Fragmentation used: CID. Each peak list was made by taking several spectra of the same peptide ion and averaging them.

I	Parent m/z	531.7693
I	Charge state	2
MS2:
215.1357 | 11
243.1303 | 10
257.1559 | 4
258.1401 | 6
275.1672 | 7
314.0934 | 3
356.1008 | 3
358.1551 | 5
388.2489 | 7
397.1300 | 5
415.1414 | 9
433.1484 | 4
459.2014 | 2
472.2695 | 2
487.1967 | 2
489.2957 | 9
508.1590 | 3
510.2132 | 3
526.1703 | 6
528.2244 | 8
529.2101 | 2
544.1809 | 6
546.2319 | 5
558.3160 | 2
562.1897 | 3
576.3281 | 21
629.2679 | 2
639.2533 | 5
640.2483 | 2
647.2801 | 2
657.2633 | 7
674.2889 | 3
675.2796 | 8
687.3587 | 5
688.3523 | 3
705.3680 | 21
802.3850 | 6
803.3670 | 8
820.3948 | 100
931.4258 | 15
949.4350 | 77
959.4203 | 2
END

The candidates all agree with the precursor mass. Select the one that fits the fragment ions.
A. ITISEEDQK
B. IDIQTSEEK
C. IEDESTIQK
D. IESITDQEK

Select C (IEDESTIQK).

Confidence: 0.99
Assignments:
275.1672: y2
388.2489: y3
489.2957: y4
576.3281: y5
705.3680: y6
820.3948: y7
949.4350: y8
243.1303: b2
358.1551: b3
487.1967: b4
675.2796: b6
257.1559: y2-H2O
258.1401: y2-NH3
472.2695: y4-NH3
558.3160: y5-H2O
687.3587: y6-H2O
802.3850: y7-H2O
803.3670: y7-NH3
931.4258: y8-H2O
657.2633: b6-H2O
215.1357: a2
459.2014: a4
647.2801: a6
433.1484: int DEST
688.3523: y6-H2O M+1